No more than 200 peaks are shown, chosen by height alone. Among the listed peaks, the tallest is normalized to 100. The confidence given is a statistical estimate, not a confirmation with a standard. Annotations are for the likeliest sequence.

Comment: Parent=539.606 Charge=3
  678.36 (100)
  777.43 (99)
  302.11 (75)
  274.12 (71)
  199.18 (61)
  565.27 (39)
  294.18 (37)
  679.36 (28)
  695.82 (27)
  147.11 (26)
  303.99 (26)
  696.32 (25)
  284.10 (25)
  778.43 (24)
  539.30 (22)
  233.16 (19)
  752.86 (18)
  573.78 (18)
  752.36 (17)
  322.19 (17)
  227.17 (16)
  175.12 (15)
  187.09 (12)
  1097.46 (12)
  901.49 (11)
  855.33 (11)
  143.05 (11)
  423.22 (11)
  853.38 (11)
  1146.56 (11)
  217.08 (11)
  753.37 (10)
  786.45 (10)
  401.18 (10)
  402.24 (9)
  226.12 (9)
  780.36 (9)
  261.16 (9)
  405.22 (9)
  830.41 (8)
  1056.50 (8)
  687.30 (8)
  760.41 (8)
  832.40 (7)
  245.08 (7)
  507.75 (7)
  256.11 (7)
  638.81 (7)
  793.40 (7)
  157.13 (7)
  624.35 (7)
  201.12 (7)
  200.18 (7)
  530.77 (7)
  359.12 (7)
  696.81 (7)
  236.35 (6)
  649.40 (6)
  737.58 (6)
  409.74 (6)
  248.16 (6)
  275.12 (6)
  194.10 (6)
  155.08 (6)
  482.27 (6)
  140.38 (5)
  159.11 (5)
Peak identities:
y1 +K 147.11
y2 +F 294.18
y3 +E 423.22
y5 +LI 649.40
y6 +H 786.45
y9 +NMD 1146.56
y9++ 573.78
y11++ +DE 695.82
y12++ +L 752.36
b2 +LL 227.17
y3-H2O 405.22
y9-NH3++ 565.27
y11-NH3++ 687.30
a2 199.18
a2 iso1 200.18
y11++ iso1 696.32
y12++ iso1 752.86
Rank 1: LLDENMDHLIEFK
Probability correct: 99%
Modifications: none; Elemental formula: C72H113N17O23S; Cleavages seen: 8 of 12; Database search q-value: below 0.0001; Protein: TBC1 domain family member 8 (TBC1D8, F1N7K9); Position in protein: 899-911; Taxon: Bos taurus; Order not fixed by the main ion series: D3-E4, N5-D7

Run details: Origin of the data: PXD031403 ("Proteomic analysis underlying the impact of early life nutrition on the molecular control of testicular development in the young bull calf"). Sampled organism(s): Bos taurus. Recorded for this sample: material: testes parenchyma. The sample was digested using trypsin. The instrument in this experiment was Q Exactive; ions were fragmented by HCD.